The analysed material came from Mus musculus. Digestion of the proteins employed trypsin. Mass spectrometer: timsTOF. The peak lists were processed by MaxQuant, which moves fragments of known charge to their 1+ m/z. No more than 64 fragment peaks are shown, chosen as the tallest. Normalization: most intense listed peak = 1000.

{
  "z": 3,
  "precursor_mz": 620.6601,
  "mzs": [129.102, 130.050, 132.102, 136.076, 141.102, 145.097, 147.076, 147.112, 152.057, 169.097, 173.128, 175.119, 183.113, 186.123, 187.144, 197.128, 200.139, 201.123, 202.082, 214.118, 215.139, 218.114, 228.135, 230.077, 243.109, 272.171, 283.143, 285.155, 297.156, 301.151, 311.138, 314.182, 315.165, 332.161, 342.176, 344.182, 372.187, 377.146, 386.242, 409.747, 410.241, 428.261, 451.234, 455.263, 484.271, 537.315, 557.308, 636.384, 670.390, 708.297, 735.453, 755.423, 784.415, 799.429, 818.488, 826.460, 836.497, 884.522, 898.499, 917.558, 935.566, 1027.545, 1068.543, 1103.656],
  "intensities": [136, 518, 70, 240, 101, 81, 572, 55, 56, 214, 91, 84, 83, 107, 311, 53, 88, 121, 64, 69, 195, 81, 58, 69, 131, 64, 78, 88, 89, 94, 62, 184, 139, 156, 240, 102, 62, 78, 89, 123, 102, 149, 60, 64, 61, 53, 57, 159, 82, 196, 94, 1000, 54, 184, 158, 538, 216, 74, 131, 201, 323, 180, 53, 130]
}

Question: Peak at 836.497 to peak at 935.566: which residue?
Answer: Gap: 99.069 | Match: valine (V) | Residue mass: 99.068

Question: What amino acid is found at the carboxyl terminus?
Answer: Q (glutamine).

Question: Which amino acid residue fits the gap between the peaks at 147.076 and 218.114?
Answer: Delta = 71.038; match: alanine (A) (residue mass 71.037).

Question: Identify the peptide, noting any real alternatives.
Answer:
1. KVTHAVVTVPAYFNDAQ [almost certain, 99%]

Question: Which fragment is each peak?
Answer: 130.050 y_1-NH3 | 136.076 imm(Y) | 141.102 internal-PA-CO | 147.076 y_1 | 169.097 internal-PA | 173.128 internal-VT-CO | 183.113 internal-VT-H2O | 197.128 internal-VP | 201.123 internal-VT | 202.082 internal-ND-CO | 218.114 y_2 | 230.077 internal-ND | 283.143 internal-YF-CO | 311.138 internal-YF | 332.161 internal-PAY | 377.146 internal-FND | 409.747 b_8-H2O++ | 410.241 b_8-NH3++ | 537.315 b_5 | 636.384 b_6 | 708.297 internal-PAYFND | 735.453 b_7 | 755.423 b_14-H2O++ | 818.488 b_8-H2O | 836.497 b_8 | 917.558 b_9-H2O | 935.566 b_9 | 1103.656 b_11

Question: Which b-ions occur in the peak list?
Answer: b5, b6, b7, b8, b9 and b11.

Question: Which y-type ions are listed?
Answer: y1 and y2.

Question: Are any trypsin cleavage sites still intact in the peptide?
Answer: Cleavage was missed after K1, for a total of 1.